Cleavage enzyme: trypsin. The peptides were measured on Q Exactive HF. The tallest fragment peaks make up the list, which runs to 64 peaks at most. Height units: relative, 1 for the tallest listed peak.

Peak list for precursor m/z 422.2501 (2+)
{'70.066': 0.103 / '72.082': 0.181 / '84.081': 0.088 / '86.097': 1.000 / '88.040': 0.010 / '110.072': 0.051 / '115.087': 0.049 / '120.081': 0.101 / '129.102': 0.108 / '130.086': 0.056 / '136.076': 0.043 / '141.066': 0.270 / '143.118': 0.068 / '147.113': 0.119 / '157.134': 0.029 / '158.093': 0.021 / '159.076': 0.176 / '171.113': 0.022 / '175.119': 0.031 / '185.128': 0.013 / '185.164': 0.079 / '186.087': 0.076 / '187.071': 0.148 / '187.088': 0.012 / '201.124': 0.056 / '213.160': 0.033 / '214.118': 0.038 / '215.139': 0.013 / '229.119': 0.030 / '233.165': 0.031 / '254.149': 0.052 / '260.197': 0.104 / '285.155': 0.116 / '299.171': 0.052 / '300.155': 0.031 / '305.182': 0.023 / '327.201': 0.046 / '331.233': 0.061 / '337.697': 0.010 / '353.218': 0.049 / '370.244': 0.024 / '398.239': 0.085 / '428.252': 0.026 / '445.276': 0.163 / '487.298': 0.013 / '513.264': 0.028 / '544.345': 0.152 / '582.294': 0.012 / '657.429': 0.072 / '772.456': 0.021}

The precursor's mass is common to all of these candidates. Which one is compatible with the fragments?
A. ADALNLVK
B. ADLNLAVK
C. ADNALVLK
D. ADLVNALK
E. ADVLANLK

D (ADLVNALK). Matched ions (b and y): 4 for A, 6 for B, 5 for C, 10 for D and 6 for E.

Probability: 99%
Annotation: imm(V) 72.08; imm(K-17) 84.08; imm(L/I) 86.10; imm(D) 88.04; y1-18 129.10; y1-17 130.09; y1 147.11; int. AL-28 157.13; int. NA-28 158.09; a2 159.08; int. AL 185.13; int. LV-28 185.16; int. NA 186.09; b2 187.07; int. NA 13C 187.09; int. DL-28 201.12; int. LV 213.16; int. VN 214.12; int. DL 229.12; y2 260.20; int. VNA 285.16; int. NAL 299.17; b3 300.16; int. LVN 327.20; y3 331.23; int. LVNA 398.24; y4-17 428.25; y4 445.28; b5 513.26; y5 544.35; y6 657.43; y7 772.46